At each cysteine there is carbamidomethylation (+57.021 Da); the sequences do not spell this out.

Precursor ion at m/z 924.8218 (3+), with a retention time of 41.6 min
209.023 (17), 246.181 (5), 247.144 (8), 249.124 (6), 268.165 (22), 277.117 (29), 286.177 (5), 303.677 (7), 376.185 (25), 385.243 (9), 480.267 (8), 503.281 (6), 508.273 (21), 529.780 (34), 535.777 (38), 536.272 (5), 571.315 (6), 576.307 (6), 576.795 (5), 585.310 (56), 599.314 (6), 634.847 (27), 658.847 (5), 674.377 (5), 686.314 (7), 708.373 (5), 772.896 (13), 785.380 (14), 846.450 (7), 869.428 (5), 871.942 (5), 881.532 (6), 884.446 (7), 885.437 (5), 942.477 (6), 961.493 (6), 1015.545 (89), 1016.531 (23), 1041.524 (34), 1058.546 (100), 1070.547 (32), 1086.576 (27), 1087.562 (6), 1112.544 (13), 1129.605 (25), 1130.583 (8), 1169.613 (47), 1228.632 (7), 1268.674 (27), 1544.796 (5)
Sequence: ATLVADKNEQVVFEVAPDATK[Carbamyl]QEVK
Confidence in the match: 0.90
Not ruled out: n/a
Modified residues: carbamylation on K21
Elemental formula: C121H198N32O42
Calculated mass: 2771.4341 Da
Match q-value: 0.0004
Order not shown by the fragments: A1-L3, A5-D6, K7-E9, D18-T20, Q22-E23, V24-K25
Peak annotations: y2 = 246.181, y4 = 503.281, y5 = 674.377, y8 = 961.493, y9 = 1058.546, y9^2+ = 529.780, y10 = 1129.605, y11 = 1228.632, b3 = 286.177, b4 = 385.243, b6 = 571.315, b9 = 942.477, b10 = 1070.547, b10^2+ = 535.777, b11 = 1169.613, b11^2+ = 585.310, b12 = 1268.674, b12^2+ = 634.847, b13^2+ = 708.373, b14 = 1544.796, b14^2+ = 772.896, y9-NH3 = 1041.524, y10-NH3 = 1112.544, b3-H2O = 268.165, b11-H2O^2+ = 576.307, b11-NH3^2+ = 576.795, int VF = 247.144, int FE-CO = 249.124, int FE = 277.117, int VFE = 376.185

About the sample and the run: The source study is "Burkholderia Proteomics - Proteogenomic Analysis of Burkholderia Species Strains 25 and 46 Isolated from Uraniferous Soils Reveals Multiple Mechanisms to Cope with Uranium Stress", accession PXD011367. This one is from Burkholderia sp. H5.7(2011). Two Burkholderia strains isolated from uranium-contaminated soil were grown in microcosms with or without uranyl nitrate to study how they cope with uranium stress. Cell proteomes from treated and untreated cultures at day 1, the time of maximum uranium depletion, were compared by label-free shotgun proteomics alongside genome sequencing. The sample: strain: SRS-46; genome: SAMN08567954; material: cells; treatment: untreated (no uranium); dose: 0 µM uranium; time: 1 day; medium: 4 M medium with 0.04% yeast extract. Digestion protease: trypsin. Instrument = Q Exactive.